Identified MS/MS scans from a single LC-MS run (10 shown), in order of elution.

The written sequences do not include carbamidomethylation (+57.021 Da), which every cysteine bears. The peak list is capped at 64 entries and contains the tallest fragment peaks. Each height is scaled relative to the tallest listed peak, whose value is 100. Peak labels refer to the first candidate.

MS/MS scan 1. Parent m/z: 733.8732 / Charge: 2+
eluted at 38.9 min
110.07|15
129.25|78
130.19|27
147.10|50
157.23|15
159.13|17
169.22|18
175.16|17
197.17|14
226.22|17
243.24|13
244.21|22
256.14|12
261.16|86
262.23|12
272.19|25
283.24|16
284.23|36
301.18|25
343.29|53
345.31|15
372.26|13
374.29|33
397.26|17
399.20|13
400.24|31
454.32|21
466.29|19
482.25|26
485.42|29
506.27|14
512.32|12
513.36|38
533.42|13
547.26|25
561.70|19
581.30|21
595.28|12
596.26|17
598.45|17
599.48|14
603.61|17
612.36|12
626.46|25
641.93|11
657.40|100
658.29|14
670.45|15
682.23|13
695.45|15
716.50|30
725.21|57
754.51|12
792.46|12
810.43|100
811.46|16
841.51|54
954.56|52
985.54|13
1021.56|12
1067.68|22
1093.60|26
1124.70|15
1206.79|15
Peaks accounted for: 147.10 [y1] | 261.16 [y2] | 374.29 [y3] | 657.40 [y5] | 985.54 [y8] | 345.31 [b3] | 482.25 [b4] | 596.26 [b5] | 695.45 [b6] | 810.43 [b7] | 1093.60 [b9] | 243.24 [y2-18] | 792.46 [b7-18] | 454.32 [a4 or b8^2+] | 725.21 [precursor-18^2+] | 110.07 [H immonium] | 159.13 [W immonium] | 658.29 [y5 M+1] | 811.46 [b7 M+1]
Candidates: {"KTDHNVDPWINK": "99%"}

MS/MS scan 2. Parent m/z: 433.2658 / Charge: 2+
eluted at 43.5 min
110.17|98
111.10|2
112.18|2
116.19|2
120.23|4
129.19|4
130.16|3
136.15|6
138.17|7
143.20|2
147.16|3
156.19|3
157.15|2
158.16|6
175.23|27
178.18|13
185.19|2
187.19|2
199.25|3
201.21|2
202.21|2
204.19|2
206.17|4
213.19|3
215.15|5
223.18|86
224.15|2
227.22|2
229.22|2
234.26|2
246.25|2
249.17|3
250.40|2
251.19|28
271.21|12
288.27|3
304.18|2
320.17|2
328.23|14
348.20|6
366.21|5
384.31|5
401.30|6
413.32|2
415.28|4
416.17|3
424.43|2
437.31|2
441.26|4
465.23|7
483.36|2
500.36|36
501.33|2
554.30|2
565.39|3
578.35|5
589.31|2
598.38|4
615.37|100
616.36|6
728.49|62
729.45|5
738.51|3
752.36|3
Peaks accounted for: 175.23 [y1] | 288.27 [y2] | 401.30 [y3] | 500.36 [y4] | 615.37 [y5] | 728.49 [y6] | 251.19 [b2] | 366.21 [b3] | 465.23 [b4] | 578.35 [b5] | 158.16 [y1-17] | 271.21 [y2-17] | 384.31 [y3-17] | 598.38 [y5-17] | 348.20 [b3-18] | 223.18 [a2] | 501.33 [y4 M+1] | 616.36 [y5 M+1] | 729.45 [y6 M+1]
Candidates: {"HIDVILR": "99%"}

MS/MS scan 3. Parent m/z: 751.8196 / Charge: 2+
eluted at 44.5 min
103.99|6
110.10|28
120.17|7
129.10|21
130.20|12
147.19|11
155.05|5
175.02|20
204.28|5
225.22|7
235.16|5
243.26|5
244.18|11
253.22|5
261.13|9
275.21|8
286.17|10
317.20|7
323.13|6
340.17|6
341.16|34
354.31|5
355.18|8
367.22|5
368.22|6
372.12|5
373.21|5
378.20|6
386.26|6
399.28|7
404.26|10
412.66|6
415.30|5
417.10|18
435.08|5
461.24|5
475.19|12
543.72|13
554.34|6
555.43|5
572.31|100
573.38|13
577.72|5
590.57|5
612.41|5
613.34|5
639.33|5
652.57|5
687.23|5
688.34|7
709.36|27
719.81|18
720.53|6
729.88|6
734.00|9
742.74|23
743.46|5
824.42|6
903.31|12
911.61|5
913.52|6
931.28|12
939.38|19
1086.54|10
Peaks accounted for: 175.02 [y1] | 317.20 [y3] | 404.26 [y4] | 475.19 [y5] | 572.31 [y6] | 709.36 [y7] | 355.18 [y7^2+] | 824.42 [y8] | 412.66 [y8^2+] | 939.38 [y9] | 1086.54 [y10] | 543.72 [y10^2+] | 286.17 [b3] | 417.10 [b4] | 931.28 [b8] | 386.26 [y4-18] | 554.34 [y6-18] | 903.31 [a8] | 742.74 [precursor-18^2+] | 103.99 [M immonium] | 110.10 [H immonium] | 120.17 [F immonium] | 573.38 [y6 M+1]
Candidates: {"[-17.0265]-QSSMFDDHPASAAR": "99%"}

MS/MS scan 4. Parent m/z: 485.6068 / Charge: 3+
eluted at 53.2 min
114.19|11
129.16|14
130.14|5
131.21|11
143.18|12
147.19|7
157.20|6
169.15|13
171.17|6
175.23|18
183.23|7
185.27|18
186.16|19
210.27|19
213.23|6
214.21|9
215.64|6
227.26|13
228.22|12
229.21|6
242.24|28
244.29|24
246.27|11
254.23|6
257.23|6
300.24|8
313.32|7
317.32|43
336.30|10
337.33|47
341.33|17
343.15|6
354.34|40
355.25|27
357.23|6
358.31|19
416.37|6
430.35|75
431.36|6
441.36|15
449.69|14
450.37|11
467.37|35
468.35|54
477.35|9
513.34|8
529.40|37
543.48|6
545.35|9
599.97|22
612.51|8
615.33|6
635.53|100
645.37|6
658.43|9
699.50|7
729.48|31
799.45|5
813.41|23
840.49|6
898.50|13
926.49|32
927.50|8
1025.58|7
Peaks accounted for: 175.23 [y1] | 246.27 [y2] | 317.32 [y3] | 430.35 [y4] | 215.64 [y4^2+] | 529.40 [y5] | 543.48 [y10^2+] | 599.97 [y11^2+] | 635.53 [y12^2+] | 186.16 [b2] | 257.23 [b3] | 129.16 [b3^2+] | 813.41 [b8] | 926.49 [b9] | 1025.58 [b10] | 513.34 [b10^2+] | 157.20 [y1-18] | 300.24 [y3-17] | 169.15 [b2-17] | 431.36 [y4 M+1] | 927.50 [b9 M+1]
Candidates: {"GQAIRDDGLVIAAR": "99%"}

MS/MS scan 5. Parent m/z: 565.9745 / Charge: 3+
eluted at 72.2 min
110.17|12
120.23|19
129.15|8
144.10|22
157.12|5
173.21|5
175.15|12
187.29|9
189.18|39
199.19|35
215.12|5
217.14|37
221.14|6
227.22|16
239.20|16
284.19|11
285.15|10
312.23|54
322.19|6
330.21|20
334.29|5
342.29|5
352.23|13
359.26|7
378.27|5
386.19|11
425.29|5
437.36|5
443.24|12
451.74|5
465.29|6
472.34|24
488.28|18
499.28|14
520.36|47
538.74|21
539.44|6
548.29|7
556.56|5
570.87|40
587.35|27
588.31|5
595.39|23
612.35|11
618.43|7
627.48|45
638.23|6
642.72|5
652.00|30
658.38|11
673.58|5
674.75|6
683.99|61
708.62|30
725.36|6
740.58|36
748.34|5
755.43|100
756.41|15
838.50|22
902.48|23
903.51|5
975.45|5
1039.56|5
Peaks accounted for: 175.15 [y1] | 359.26 [y3] | 472.34 [y4] | 587.35 [y5] | 658.38 [y6] | 755.43 [y7] | 378.27 [y7^2+] | 902.48 [y8] | 451.74 [y8^2+] | 1039.56 [y9] | 520.36 [y9^2+] | 570.87 [y10^2+] | 627.48 [y11^2+] | 683.99 [y12^2+] | 740.58 [y13^2+] | 217.14 [b2] | 330.21 [b3] | 443.24 [b4] | 157.12 [y1-18] | 342.29 [y3-17] | 618.43 [y11-18^2+] | 312.23 [b3-18] | 425.29 [b4-18] | 189.18 [a2] | 110.17 [H immonium] | 588.31 [y5 M+1] | 756.41 [y7 M+1] | 903.51 [y8 M+1]
Candidates: {"DTLLLTHM[+15.9949]PADLLAR": "99%"}

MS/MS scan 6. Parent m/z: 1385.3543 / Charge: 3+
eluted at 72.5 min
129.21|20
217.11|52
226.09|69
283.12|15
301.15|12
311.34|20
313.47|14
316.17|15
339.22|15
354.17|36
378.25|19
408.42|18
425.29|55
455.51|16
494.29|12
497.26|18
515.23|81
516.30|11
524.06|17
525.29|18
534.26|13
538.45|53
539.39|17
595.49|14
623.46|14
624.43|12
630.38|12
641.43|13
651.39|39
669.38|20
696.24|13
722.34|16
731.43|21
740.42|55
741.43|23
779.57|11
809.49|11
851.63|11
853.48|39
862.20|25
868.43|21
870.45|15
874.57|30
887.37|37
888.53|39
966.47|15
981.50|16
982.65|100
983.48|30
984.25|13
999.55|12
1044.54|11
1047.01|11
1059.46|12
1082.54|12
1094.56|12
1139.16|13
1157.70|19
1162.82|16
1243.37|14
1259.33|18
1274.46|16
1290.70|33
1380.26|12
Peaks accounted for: 378.25 [y3] | 515.23 [y4] | 630.38 [y5] | 731.43 [y6] | 868.43 [y7] | 981.50 [y8] | 1094.56 [y9] | 1290.70 [y11] | 1139.16 [y31^3+] | 1162.82 [y32^3+] | 217.11 [b2] | 316.17 [b3] | 669.38 [b7] | 740.42 [b8] | 853.48 [b9] | 129.21 [y1-18] | 497.26 [y4-18] | 651.39 [b7-18] | 722.34 [b8-18] | 516.30 [y4 M+1] | 741.43 [b8 M+1]
Candidates: {"TDVPQGAAILGAISGAHHVHQM[+15.9949]AEHYGVPVILHTDHCAK": "90%"}

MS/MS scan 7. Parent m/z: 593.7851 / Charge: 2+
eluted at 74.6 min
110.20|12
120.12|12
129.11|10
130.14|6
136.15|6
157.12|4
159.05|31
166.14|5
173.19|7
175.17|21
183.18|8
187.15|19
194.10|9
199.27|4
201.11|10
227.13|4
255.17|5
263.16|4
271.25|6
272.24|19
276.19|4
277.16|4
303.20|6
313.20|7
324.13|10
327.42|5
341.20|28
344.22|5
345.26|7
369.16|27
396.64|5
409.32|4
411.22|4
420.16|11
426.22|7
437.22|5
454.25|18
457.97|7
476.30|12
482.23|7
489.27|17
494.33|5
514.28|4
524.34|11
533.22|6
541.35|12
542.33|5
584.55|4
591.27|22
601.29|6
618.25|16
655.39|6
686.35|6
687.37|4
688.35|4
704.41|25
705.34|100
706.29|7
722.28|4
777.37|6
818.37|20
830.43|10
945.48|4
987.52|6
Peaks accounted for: 175.17 [y1] | 303.20 [y2] | 489.27 [y3] | 618.25 [y4] | 705.34 [y5] | 818.37 [y6] | 183.18 [b2] | 369.16 [b3] | 482.23 [b4] | 157.12 [y1-18] | 601.29 [y4-17] | 987.52 [y7-17] | 166.14 [b2-17] | 341.20 [a3] | 454.25 [a4] | 159.05 [W immonium] | 706.29 [y5 M+1]
Candidates: {"[-17.0265]-QAWISEWQR": "99%"}

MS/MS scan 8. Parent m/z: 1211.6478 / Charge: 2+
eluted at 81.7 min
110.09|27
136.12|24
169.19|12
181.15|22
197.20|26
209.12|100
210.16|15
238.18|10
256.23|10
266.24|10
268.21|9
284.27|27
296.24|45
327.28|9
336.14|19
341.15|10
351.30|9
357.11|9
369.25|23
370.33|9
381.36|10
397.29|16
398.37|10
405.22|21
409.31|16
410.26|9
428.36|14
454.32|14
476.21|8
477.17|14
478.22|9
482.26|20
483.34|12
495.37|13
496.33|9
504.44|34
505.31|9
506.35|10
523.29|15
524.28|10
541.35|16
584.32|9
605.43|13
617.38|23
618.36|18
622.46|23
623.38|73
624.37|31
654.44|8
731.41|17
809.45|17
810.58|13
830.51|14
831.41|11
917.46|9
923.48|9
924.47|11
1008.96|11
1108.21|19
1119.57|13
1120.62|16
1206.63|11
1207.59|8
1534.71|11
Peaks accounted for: 284.27 [y2] | 397.29 [y3] | 623.38 [y5] | 809.45 [y6] | 923.48 [y7] | 1119.57 [y9] | 1206.63 [y10] | 209.12 [b2] | 405.22 [b4] | 504.44 [b5] | 617.38 [b6] | 731.41 [b7] | 830.51 [b8] | 917.46 [b9] | 266.24 [y2-18] | 605.43 [y5-18] | 181.15 [a2] | 505.31 [b5 M+1] | 624.37 [y5 M+1] | 1207.59 [y10 M+1]
Candidates: {"HAPVVINVSGLESPVNWPELHK": "99%"}

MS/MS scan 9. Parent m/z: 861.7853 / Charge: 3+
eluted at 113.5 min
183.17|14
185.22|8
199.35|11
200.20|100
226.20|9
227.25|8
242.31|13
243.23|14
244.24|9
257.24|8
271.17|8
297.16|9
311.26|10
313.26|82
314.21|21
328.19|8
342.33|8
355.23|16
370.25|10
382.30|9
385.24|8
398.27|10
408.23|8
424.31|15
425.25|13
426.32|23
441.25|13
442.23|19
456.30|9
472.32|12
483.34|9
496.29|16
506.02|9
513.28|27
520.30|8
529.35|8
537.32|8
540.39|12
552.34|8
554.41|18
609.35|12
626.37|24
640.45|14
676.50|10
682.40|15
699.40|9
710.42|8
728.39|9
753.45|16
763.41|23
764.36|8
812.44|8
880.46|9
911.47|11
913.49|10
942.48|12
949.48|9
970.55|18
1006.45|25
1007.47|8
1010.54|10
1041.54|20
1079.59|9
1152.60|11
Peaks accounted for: 763.41 [y6] | 382.30 [y6^2+] | 949.48 [y8] | 1006.45 [y9] | 472.32 [b4] | 911.47 [b8] | 456.30 [b8^2+] | 1010.54 [b9] | 506.02 [b9^2+] | 676.50 [b12^2+] | 355.23 [y3-17] | 552.34 [b5-17] | 226.20 [y2-18 or b2-18] | 764.36 [y6 M+1] | 1007.47 [y9 M+1]
Candidates: {"DKDIPNVEVIIDIIGGEPFM[+15.9949]QPK": "90%"}

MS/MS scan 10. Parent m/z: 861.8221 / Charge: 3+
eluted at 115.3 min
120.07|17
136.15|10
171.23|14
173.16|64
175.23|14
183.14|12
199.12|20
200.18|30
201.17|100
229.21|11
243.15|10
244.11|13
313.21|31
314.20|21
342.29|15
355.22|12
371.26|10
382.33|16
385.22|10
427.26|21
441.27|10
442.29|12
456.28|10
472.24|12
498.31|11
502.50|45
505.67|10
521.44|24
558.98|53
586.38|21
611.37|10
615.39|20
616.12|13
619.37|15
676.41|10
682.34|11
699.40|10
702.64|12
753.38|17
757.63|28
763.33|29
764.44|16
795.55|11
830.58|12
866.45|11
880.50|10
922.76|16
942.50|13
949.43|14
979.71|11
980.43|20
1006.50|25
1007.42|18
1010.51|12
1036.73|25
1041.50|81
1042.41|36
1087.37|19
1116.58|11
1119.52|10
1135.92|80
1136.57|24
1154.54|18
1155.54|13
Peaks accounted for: 175.23 [y1] | 244.11 [y4^2+] | 586.38 [y5] | 1041.50 [y9] | 521.44 [y9^2+] | 1154.54 [y10] | 830.58 [y15^2+] | 922.76 [y17^2+] | 1036.73 [y19^2+] | 1087.37 [y20^2+] | 1135.92 [y21^2+] | 201.17 [b2] | 313.21 [b6^2+] | 942.50 [b18^2+] | 1136.57 [y10-18] | 183.14 [b2-18] | 173.16 [a2] | 1042.41 [y9 M+1] | 1155.54 [y10 M+1]
Candidates: {"SLLPTLDAIAALHLLPENDVAQLR": "99%"}

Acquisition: Origin (species): Salmonella phage SPN3US. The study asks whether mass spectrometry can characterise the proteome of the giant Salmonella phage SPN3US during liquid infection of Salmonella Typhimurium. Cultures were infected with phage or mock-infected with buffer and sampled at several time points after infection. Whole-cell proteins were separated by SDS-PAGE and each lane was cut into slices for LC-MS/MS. Proteins were cut into peptides with trypsin. MS instrument: Orbitrap Fusion Lumos. Fragment m/z values are accurate only to about 0.5.